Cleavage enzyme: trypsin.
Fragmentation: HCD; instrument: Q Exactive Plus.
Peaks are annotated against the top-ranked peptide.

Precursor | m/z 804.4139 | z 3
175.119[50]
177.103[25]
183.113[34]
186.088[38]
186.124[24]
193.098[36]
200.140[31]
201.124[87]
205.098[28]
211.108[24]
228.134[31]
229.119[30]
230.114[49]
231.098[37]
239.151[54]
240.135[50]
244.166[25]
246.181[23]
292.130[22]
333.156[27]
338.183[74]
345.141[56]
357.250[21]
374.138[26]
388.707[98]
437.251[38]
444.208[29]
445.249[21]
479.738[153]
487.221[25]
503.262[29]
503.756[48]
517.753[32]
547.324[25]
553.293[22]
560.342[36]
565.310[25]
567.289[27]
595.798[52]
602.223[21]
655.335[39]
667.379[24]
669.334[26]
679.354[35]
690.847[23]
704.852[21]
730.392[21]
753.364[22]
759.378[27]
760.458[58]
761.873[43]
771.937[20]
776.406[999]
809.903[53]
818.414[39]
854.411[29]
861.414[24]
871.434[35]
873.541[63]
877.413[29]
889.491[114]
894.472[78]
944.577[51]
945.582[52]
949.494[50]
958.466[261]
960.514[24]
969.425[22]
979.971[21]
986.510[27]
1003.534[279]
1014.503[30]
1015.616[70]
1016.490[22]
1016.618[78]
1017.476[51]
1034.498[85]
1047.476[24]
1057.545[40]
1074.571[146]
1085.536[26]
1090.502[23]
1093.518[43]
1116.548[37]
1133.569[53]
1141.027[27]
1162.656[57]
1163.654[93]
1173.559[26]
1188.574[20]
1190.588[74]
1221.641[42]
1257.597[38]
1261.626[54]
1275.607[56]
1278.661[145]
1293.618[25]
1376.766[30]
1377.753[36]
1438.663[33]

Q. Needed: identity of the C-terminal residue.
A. Arginine (R)

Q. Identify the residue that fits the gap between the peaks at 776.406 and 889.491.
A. Difference 113.085, in line with leucine or isoleucine (L/I) (residue mass 113.084).

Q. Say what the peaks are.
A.
175.119,y(1) +R
338.183,y(2) +Y
437.251,y(3) +V
565.310,y(4) +Q
679.354,y(5) +N
776.406,y(6) +P
388.707,y(6)++
889.491,y(7) +L
445.249,y(7)++
1003.534,y(8) +N
1074.571,y(9) +A
1221.641,y(10) +F
1278.661,y(11) +G
871.434,b(8)
1034.498,b(9) +Y
517.753,b(9)++
1133.569,b(10) +V
567.289,b(10)++
1190.588,b(11) +G
595.798,b(11)++
669.334,b(12)++ +F
704.852,b(13)++ +A
761.873,b(14)++ +N
818.414,b(15)++ +L
759.378,y(6)-NH3
986.510,y(8)-NH3
1057.545,y(9)-NH3
1261.626,y(11)-NH3
239.151,b(2)-H2O
240.135,b(2)-NH3
854.411,b(8)-NH3
1016.490,b(9)-H2O
1017.476,b(9)-NH3
1116.548,b(10)-NH3
1173.559,b(11)-NH3
753.364,b(14)-NH3++
809.903,b(15)-NH3++
177.103,int. GF-CO
186.088,int. AN
200.140,int. NL-CO
205.098,int. GF
228.134,int. NL
292.130,int. AGY
333.156,int. FAN
374.138,int. PM[+15.9949]E
487.221,int. PM[+15.9949]EI

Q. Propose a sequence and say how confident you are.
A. QKPM[+15.9949]EIAGYVGFANLPNQVYR
Certainty: secure, 99%
Not ruled out: none found
Looks chimeric with: EVDIAVHTLC[+125.0477]SYPEM[+15.9949]NNPIK (3+, m/z 805.39): b(2) 229.119, y(3) 357.250, y(7) 861.414, y(8) 958.466, b(11) 1293.618